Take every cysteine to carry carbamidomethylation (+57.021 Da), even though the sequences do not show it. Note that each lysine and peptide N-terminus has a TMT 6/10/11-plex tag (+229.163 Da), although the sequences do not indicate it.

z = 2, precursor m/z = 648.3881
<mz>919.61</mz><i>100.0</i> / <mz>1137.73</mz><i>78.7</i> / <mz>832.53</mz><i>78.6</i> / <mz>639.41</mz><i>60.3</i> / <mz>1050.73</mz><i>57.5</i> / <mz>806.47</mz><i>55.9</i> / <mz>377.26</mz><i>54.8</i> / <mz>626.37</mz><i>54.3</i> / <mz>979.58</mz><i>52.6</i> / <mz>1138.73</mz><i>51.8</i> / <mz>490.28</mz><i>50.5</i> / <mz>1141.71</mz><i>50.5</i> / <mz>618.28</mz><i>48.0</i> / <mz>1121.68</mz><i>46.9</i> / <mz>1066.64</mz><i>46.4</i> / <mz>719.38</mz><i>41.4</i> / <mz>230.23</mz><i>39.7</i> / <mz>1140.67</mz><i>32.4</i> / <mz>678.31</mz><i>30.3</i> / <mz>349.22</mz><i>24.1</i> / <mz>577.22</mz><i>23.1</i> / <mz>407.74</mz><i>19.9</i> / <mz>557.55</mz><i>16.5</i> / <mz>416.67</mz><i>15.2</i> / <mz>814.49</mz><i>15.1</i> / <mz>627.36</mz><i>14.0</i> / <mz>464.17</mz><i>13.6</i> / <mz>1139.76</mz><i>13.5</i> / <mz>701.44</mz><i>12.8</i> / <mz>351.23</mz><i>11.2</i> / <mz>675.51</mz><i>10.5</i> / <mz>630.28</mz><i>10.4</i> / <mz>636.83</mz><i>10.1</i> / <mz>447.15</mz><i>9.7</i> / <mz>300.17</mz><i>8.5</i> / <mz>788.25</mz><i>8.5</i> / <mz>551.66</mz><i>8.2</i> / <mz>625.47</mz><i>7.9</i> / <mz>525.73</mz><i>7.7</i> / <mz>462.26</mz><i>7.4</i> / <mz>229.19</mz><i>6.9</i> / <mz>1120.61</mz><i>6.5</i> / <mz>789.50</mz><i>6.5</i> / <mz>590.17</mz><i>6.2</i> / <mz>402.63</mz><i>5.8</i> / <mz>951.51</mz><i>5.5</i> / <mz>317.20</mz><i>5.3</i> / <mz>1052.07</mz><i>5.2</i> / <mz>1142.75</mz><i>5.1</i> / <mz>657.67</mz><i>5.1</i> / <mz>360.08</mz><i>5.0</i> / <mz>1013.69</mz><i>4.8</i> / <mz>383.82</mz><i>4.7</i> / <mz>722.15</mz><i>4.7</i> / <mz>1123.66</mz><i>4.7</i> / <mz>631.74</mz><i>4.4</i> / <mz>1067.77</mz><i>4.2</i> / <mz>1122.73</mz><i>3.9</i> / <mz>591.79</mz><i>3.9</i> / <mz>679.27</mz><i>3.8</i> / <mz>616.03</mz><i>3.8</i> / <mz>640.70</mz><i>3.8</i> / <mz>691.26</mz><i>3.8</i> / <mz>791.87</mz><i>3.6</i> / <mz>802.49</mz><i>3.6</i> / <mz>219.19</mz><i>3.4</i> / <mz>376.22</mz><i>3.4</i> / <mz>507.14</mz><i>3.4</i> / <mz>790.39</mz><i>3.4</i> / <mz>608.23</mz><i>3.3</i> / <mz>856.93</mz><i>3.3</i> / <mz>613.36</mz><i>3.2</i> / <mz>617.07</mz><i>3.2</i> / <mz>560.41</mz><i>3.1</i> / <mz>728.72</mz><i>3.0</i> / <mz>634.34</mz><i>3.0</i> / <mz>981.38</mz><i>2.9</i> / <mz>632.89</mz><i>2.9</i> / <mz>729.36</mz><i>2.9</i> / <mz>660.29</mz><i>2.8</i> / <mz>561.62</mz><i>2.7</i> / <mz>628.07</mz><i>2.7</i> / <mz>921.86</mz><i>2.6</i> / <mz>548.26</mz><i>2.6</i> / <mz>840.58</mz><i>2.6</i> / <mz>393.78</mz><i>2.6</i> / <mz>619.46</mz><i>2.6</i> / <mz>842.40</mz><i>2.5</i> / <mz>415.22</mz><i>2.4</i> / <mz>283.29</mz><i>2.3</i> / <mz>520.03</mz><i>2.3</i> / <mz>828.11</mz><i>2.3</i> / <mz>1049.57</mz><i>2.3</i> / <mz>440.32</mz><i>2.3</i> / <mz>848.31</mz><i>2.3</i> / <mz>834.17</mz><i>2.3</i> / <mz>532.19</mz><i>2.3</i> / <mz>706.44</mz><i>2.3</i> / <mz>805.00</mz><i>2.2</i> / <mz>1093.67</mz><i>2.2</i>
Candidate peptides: {"FLQTLFAAR": "near certain"}
Modified residues: only the fixed ones
Formula: C59[13C]4H99N14[15N]O14
Calculated monoisotopic mass: 1294.7600 Da
Precursor error: +1.2 ppm
Bond coverage: 8 of 8
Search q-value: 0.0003
From protein: Phosphoenolpyruvate synthase (PAPYR_4455, A0ABQ8UQ76)
Organism: Paratrimastix pyriformis
Neutral mass: 1294.762 Da
Residues the ladder does not order: none
Fragment matches:
* 229.19 = y(2)-NH3
* 300.17 = y(3)-NH3
* 317.20 = y(3)
* 349.22 = a(1)
* 377.26 = b(1)
* 447.15 = y(4)-NH3
* 462.26 = a(2)
* 464.17 = y(4)
* 490.28 = b(2)
* 560.41 = y(5)-NH3
* 577.22 = y(5)
* 618.28 = b(3)
* 619.46 = b(3) isotope
* 639.41 = precursor-H2O(2+)
* 660.29 = y(6)-H2O
* 678.31 = y(6)
* 679.27 = y(6) isotope
* 701.44 = b(4)-H2O
* 719.38 = b(4)
* 789.50 = y(7)-NH3
* 790.39 = y(7)-NH3 isotope
* 806.47 = y(7)
* 814.49 = b(5)-H2O
* 832.53 = b(5)
* 919.61 = y(8)
* 979.58 = b(6)
* 1050.73 = b(7)
* 1121.68 = b(8)
* 1122.73 = b(8) isotope

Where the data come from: Organism: Paratrimastix pyriformis. Sample conditions: material: cells; tmt channels: differential centrifugation subcellular fractions (LOPIT). The protease here was trypsin. The peptide ions were fragmented by CID; the mass spectrometer was Orbitrap Fusion. Fragment tolerance: 0.5 m/z.